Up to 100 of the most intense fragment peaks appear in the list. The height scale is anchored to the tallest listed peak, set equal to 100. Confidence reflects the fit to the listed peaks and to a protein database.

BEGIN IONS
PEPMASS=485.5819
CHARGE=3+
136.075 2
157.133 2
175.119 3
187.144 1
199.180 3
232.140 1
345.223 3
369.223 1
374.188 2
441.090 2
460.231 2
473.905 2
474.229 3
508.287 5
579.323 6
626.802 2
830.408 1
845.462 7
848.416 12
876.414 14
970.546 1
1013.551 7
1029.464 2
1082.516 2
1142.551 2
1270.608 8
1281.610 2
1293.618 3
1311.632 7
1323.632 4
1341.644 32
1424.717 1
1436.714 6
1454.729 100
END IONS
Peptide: IAQIPVSEAYLGR, carrying a calcium ion in place of two protons (+37.947 Da) at an undetermined site
Estimated confidence: 90%
Could also be: none close
Protein match: ATP synthase subunit alpha, chloroplastic (atpA, P56757)
Residues: 95-107
Taxon: Arabidopsis thaliana
Assignments: Y immonium = 136.075, a2 = 157.133, y1 = 175.119, y2 = 232.140, y3 = 345.223, y4 = 508.287, y5 = 579.323, y11-H2O++ = 626.802, a8 = 848.416, b8 = 876.414, y9 = 1029.464, y10 = 1142.551, y11 = 1270.608, y12-H2O = 1323.632, y12 = 1341.644, parent = 1454.729

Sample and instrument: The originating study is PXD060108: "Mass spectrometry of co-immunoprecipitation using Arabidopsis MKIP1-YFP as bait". Sample: Arabidopsis thaliana. Recorded for this sample: strain: Col-0; extract: anti-YFP co-immunoprecipitate. Peptides were generated by digestion with trypsin. The data come from Q Exactive. Charge deconvolution was applied to those fragments whose charge was readable.